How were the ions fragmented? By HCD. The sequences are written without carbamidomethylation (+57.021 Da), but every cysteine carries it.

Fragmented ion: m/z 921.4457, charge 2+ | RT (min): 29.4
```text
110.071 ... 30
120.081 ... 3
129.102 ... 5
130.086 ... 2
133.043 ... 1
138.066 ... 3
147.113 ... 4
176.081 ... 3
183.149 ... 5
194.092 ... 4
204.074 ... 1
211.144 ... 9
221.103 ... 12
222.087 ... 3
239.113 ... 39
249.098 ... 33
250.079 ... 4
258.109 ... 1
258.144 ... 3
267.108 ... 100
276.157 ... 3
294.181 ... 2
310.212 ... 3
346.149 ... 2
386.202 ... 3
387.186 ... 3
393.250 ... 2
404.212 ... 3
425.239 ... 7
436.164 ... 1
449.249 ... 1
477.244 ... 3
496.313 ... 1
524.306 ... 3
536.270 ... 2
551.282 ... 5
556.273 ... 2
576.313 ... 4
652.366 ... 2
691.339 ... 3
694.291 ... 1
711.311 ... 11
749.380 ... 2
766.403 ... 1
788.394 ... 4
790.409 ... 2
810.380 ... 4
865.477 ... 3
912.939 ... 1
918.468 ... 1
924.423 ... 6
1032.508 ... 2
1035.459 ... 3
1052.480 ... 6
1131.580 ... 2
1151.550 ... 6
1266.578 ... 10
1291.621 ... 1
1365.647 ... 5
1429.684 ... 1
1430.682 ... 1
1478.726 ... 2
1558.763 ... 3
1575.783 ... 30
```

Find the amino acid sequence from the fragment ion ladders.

Precursor neutral mass is 1840.877 Da (m/z 921.4457, charge state 2+).

y ladder, read from the C-terminal end, beginning with water plus a proton (19.018):
y1 147.113: +128.095 = K
y2 276.157: +129.044 = E
y3 404.212: +128.055 = Q
y4 551.282: +147.070 = F
y5 711.311: +160.029 = C(+57.02)
y6 810.380: +99.069 = V
y7 924.423: +114.043 = N
y8 1052.480: +128.057 = Q
y9 1151.550: +99.070 = V
y10 1266.578: +115.028 = D
y11 1365.647: +99.069 = V
y12 1478.726: +113.079 = L/I
y13 1575.783: +97.057 = P
From: last y ion; to: whole peptide (MH+); difference: 266.10 = maybe E + H; order not shown

The b series is read from the N-terminus and starts from a proton (1.007):
b2 267.108: +266.101 = maybe E + H; order not shown
b4 477.244: +210.136 = maybe L/I + P; order not shown
b5 576.313: +99.069 = V
b6 691.339: +115.026 = D
b7 790.409: +99.070 = V
b8 918.468: +128.059 = Q
b9 1032.508: +114.040 = N
b10 1131.580: +99.072 = V

These steps get as far as <266.101>PLVDVQNVCFQEK, leaving the gaps open. L is written for L/I.

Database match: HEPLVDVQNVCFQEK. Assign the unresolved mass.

266.101: HE, 266.102 by calculation
Peptide mass: 1840.878 Da (calculated).

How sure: very high, 99%
Assignments: 147.113 -> y1 | 276.157 -> y2 | 404.212 -> y3 | 551.282 -> y4 | 711.311 -> y5 | 810.380 -> y6 | 924.423 -> y7 | 1052.480 -> y8 | 1151.550 -> y9 | 1266.578 -> y10 | 1365.647 -> y11 | 1478.726 -> y12 | 1575.783 -> y13 | 788.394 -> y13^2 | 267.108 -> b2 | 477.244 -> b4 | 576.313 -> b5 | 691.339 -> b6 | 790.409 -> b7 | 918.468 -> b8 | 1032.508 -> b9 | 1131.580 -> b10 | 129.102 -> y1-H2O | 130.086 -> y1-NH3 | 258.144 -> y2-H2O | 386.202 -> y3-H2O | 387.186 -> y3-NH3 | 694.291 -> y5-NH3 | 1035.459 -> y8-NH3 | 1558.763 -> y13-NH3 | 249.098 -> b2-H2O | 346.149 -> b3-H2O | 239.113 -> a2 | 449.249 -> a4 | 912.939 -> precursor-NH3^2 | 183.149 -> int. PL-CO | 211.144 -> int. PL | 258.109 -> int. QE | 310.212 -> int. PLV | 425.239 -> int. PLVD | 436.164 -> int. CFQ | 524.306 -> int. PLVDV | 652.366 -> int. PLVDVQ | 110.071 -> imm H | 120.081 -> imm F | 133.043 -> imm C(cam)